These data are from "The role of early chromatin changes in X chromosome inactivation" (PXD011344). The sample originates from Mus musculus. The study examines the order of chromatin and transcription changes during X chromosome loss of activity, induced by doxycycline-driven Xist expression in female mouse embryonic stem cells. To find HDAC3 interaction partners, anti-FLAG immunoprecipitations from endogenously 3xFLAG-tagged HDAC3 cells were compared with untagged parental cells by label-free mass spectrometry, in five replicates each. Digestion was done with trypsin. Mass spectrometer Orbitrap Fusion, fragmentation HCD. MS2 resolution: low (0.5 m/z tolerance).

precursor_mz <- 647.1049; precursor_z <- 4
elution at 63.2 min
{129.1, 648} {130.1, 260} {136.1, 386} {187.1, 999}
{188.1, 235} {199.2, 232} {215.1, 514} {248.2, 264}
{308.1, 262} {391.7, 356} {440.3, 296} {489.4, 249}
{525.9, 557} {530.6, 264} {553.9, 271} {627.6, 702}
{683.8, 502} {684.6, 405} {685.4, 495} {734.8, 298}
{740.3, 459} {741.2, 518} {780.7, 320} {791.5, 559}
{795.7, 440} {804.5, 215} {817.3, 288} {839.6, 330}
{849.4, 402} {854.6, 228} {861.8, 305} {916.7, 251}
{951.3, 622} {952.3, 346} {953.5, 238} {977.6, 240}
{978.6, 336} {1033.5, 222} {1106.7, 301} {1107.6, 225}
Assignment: TLVAHYPPVQILFEKGNLSTETK
P(correct): 99%
PTMs: none
Elemental formula: C119H189N29O35
Theoretical neutral mass: 2584.3901 Da
Error: +0.2 ppm
Cleavages seen: 11 of 22
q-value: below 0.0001
Protein: DNA mismatch repair protein Msh6 (Msh6, P54276)
Residues: 583-605
Neutral mass: 2584.390 Da
Assigned peaks: 248.2 is y2, 849.4 is y8, 977.6 is y9, 489.4 is y9++, 627.6 is y11++, 683.8 is y12++, 804.5 is y14++, 951.3 is y17++, 734.8 is y19+++, 791.5 is y21+++, 215.1 is b2, 685.4 is b6, 391.7 is b7++, 440.3 is b8++, 978.6 is b9, 129.1 is y1-H2O, 187.1 is a2, 553.9 is b10++ or y10++, 740.3 is y13++ or b13++, 1106.7 is b10 or y10, 136.1 is imm(Y)